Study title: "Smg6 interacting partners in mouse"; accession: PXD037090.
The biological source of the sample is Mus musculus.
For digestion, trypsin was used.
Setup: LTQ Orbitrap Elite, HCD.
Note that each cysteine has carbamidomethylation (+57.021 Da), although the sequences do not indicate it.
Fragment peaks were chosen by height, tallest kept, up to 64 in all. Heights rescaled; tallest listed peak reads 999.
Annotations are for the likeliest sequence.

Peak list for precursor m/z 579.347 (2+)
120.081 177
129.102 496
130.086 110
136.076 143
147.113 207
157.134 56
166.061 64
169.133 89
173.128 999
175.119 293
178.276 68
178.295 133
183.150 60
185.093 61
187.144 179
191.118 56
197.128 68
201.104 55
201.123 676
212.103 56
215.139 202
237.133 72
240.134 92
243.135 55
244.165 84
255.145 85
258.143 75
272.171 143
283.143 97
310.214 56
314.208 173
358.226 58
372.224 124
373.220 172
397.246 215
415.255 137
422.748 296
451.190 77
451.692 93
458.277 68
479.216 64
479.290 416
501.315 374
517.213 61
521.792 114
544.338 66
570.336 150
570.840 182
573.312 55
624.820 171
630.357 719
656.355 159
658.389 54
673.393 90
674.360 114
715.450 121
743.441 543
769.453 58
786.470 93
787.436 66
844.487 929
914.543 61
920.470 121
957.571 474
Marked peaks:
* 175.119 = y1+ +R
* 272.171 = y2+ +P
* 373.220 = y3+ +T
* 501.315 = y4+ +K
* 630.357 = y5+ +E
* 743.441 = y6+ +I
* 372.224 = y6++
* 844.487 = y7+ +T
* 422.748 = y7++
* 957.571 = y8+ +L
* 479.290 = y8++
* 201.123 = b2+ +SL
* 314.208 = b3+ +L
* 415.255 = b4+ +T
* 255.145 = y2-NH3+
* 397.246 = b4-H2O+
* 173.128 = a2+
* 570.840 = p-NH3++
* 187.144 = int LT-CO
* 197.128 = int LT-H2O
* 215.139 = int LT
* 240.134 = int EK-H2O
* 243.135 = int IE
* 258.143 = int EK
Leading candidate: SLLTIEKTPR
Conf.: 0.99
Close rivals: nothing close
Chemical formula: C51H92N14O16
Matched intensity: 65%
Bonds covered: 8 of 9
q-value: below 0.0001
Taxon: Mus musculus
Precursor neutral mass: 1156.679 Da
Order not shown by the fragments: S1-L2